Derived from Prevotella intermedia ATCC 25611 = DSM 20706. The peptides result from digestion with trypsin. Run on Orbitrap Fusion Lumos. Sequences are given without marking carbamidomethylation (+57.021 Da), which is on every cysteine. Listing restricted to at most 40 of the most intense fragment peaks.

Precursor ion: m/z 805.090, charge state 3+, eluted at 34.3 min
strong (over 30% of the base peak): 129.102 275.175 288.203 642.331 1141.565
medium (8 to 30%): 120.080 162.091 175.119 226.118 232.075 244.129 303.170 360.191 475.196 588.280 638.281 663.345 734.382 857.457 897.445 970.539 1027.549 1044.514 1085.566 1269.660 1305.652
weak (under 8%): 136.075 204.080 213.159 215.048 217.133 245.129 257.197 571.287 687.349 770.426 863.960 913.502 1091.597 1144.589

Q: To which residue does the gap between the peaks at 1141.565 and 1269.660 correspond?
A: The gap amounts to 128.095; the matching residue is lysine (K) at residue mass 128.095.

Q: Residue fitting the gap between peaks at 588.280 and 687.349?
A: The match is valine (V): gap 99.069, residue mass 99.068.

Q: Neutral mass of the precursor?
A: Subtract 1.00728 from the m/z and multiply the result by 3: 2412.248 Da.

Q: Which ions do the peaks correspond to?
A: y(1) at 175.119 | y(2) at 288.203 | y(5) at 663.345 | y(6) at 734.382 | y(7) at 897.445 | y(8) at 1044.514 | y(9) at 1141.565 | y(9)++ at 571.287 | y(10) at 1269.660 | y(14)++ at 863.960 | y(15)++ at 913.502 | y(17)++ at 1027.549 | y(18)++ at 1091.597 | b(2) at 232.075 | b(4) at 475.196 | b(5) at 588.280 | b(6) at 687.349 | a(2) at 204.080 | IV internal at 213.159 | PF-CO internal at 217.133 | KD internal at 244.129 | PF internal at 245.129 | KK internal at 257.197 | immonium F at 120.080 | immonium Y at 136.075

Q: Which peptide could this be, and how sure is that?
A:
  ACKDIVLTDKKPFYAPYDIR (firm)

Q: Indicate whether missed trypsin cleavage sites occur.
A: Yes, 2; the enzyme did not cut after K3 and K10.

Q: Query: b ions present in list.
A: b2, b4, b5 and b6.